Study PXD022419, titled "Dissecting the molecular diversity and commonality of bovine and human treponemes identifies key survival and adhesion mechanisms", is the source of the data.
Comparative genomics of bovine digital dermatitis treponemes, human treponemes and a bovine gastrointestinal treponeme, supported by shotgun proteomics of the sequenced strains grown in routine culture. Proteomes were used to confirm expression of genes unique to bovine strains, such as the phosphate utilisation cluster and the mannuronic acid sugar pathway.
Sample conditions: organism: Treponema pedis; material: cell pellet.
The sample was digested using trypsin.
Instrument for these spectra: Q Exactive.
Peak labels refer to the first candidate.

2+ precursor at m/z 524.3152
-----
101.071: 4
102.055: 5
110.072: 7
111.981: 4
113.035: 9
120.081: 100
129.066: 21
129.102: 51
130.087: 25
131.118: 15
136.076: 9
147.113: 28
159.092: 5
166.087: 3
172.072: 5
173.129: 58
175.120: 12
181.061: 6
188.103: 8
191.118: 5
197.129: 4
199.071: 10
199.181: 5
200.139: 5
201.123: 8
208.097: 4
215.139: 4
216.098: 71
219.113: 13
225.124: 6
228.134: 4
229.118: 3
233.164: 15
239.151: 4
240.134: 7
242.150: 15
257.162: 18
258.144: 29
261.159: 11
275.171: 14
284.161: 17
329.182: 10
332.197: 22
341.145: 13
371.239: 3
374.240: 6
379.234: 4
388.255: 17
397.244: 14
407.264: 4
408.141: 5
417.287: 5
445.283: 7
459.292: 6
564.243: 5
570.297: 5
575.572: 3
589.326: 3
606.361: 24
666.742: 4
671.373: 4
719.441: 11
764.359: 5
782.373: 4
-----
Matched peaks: 147.113 [y1 +K], 275.171 [y2 +Q], 388.255 [y3 +L], 459.292 [y4 +A], 606.361 [y5 +F], 719.441 [y6 +I], 216.098 [b2 +TN], 329.182 [b3 +L], 129.102 [y1-H2O], 130.087 [y1-NH3], 257.162 [y2-H2O], 258.144 [y2-NH3], 199.071 [b2-NH3], 188.103 [a2], 191.118 [int. FA-CO], 200.139 [int. NL-CO], 219.113 [int. FA], 228.134 [int. NL], 233.164 [int. IF-CO], 242.150 [int. LQ], 261.159 [int. IF], 332.197 [int. IFA], 445.283 [int. LIFA], 101.071 [immonium Q], 120.081 [immonium F]
Call: TNLIFALQK (99%)
Modifications: none; Molecular formula: C49H82N12O13; Theoretical neutral mass: 1046.6124 Da; Matched intensity: 63%; Bond coverage: 7 of 8; Protein match: Uncharacterized protein (TPE_0545, S6A2X2); Residues whose order the peaks leave open: T1-N2